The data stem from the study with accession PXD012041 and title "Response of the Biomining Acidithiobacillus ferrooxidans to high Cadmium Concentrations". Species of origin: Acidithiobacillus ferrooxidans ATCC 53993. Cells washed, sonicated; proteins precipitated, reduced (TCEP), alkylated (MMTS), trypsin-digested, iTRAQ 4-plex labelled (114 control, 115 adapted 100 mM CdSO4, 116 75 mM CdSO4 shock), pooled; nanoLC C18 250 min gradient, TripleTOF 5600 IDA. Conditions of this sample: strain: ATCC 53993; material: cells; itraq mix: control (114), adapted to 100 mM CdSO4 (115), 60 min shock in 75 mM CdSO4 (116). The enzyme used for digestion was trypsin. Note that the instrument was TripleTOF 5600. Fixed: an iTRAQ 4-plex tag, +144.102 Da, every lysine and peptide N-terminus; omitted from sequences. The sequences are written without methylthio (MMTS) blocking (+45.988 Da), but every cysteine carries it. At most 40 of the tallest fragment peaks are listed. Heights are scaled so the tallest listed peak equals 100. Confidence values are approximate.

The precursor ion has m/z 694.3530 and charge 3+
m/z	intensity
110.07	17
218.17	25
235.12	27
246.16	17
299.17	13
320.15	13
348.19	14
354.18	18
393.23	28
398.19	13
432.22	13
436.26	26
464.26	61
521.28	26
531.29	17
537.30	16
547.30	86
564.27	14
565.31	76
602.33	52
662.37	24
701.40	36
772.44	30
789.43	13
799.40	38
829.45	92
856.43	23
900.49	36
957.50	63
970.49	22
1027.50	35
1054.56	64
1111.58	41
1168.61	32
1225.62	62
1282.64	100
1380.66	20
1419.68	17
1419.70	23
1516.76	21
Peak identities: 432.22 y(3) +QER, 531.29 y(4) +V, 602.33 y(5) +A, 701.40 y(6) +V, 772.44 y(7) +A, 829.45 y(8) +G, 900.49 y(9) +A, 957.50 y(10) +G, 1054.56 y(11) +P, 1111.58 y(12) +G, 1168.61 y(13) +G, 1225.62 y(14) +G, 1282.64 y(15) +G, 1419.70 y(16) +H, 1516.76 y(17) +P, 246.16 b(1) +T, 393.23 b(2) +F, 464.26 b(3) +A, 565.31 b(4) +T, 662.37 b(5) +P, 856.43 b(7) +HG, 970.49 b(9) +GG, 1027.50 b(10) +G, 1380.66 b(15), 547.30 b(4)-H2O, 218.17 a(1), 436.26 a(3), 235.12 int(PH), 299.17 int(AVQ), 110.07 immonium H
Top hit: TFATPHGGGGPGAGAVAVQER
Reliability: almost certain
Runners-up: n/a
Mods: only the fixed ones
Elemental formula: C87[13C]3H141N28[15N]O28
Calculated monoisotopic mass: 2080.0572 Da
Error: -9.6 ppm
Matched intensity: 87%
Bonds covered: 18 of 20
From protein: glycine dehydrogenase (aminomethyl-transferring) (DN052_02095, A0A2W1K911)
Residues: 259-279
Neutral mass: 2080.037 Da
Stretches of unproven order: Q19-R21